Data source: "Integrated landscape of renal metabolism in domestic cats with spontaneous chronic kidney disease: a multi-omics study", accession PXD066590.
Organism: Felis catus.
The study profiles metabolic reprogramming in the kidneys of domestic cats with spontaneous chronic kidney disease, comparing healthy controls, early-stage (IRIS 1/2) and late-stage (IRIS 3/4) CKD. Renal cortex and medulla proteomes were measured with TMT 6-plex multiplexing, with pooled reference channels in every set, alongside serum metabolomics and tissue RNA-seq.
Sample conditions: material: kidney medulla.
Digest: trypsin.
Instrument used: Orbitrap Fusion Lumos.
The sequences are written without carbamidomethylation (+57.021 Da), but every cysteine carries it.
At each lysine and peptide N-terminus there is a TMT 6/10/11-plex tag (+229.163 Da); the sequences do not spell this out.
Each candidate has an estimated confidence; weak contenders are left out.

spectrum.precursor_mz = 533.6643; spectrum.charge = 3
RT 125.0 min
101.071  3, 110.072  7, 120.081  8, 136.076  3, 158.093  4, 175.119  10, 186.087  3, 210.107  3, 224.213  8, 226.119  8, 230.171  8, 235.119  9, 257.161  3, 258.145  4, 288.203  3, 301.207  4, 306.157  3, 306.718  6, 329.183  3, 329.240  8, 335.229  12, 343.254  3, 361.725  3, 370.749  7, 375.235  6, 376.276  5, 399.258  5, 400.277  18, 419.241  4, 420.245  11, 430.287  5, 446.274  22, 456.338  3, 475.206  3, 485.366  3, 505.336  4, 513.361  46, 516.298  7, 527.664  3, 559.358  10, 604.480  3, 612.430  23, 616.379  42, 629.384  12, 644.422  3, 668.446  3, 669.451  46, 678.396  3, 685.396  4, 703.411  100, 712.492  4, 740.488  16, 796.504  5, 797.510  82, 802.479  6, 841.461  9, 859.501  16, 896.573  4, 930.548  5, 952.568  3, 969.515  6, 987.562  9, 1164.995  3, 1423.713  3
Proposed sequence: VAIVGAGVSGLASIR
Conf.: very high
Modified residues: only the fixed ones | Molecular formula: C68[13C]4H128N19[15N]O20 | Calculated monoisotopic mass: 1597.9718 Da | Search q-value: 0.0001 | Protein match: Flavin-containing monooxygenase (LOC101086441, A0ABI7WA93) | Precursor neutral mass: 1597.971 Da | Order not shown by the fragments: none
Annotation: 703.41 -> y7 | 797.51 -> b7 | 513.36 -> b3 | 669.45 -> b5 | 616.38 -> y6 | 612.43 -> b4 | 446.27 -> y4 | 400.28 -> b2 | 859.50 -> y9 | 740.49 -> b6 | 559.36 -> y5 | 175.12 -> y1 | 987.56 -> y11 | 230.17 -> whole tag | 329.24 -> b1 | 802.48 -> y8 | 375.24 -> y3 | 896.57 -> b8 | 685.40 -> y7-H2O | 712.49 -> a6 | 258.15 -> internal-SGL | 158.09 -> y1-NH3 | 485.37 -> a3 | 186.09 -> internal-GAG | 288.20 -> y2 | 527.66 -> precursor-H2O+++ | 329.18 -> internal-SGLA